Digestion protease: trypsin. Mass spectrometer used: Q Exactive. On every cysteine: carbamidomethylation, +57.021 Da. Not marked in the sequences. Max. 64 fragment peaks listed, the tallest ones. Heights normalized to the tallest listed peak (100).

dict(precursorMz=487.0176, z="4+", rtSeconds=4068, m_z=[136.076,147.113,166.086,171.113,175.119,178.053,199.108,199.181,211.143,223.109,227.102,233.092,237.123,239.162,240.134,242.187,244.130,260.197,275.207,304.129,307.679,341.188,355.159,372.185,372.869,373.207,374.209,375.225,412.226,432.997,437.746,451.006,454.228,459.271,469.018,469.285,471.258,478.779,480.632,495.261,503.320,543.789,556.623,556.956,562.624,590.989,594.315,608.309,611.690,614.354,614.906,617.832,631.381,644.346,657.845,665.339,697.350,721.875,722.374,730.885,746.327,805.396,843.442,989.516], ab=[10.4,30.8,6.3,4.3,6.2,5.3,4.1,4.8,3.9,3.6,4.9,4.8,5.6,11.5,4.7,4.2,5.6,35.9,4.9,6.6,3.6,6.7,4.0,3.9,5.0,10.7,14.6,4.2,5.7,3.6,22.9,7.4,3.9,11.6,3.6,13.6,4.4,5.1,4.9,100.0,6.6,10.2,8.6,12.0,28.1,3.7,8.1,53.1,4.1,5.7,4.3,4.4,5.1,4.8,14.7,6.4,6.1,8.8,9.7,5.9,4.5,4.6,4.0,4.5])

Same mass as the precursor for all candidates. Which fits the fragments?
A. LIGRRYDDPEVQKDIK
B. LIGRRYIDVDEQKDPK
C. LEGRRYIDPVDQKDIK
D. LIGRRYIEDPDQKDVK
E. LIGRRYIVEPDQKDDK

Choose A, LIGRRYDDPEVQKDIK.

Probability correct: 0.99
Assignments: y1+ (147.11) | y2+ (260.20) | y3+ (375.23) | y4+ (503.32) | y5+ (631.38) | y8++ (478.78) | b7++ (437.75) | b8+ (989.52) | b8++ (495.26) | b9++ (543.79) | b10++ (608.31) | b11++ (657.85) | b12++ (721.88) | b14++ (843.44) | b14+++ (562.62) | y2-H2O+ (242.19) | y5-NH3+ (614.35) | y5-NH3++ (307.68) | a2+ (199.18) | IG internal (171.11) | PE-CO internal (199.11) | PE internal (227.10) | KD internal (244.13) | PEVQ internal (454.23) | VQKD internal (471.26) | PEVQKD internal (697.35) | immonium Y (136.08) | b12++ iso1 (722.37)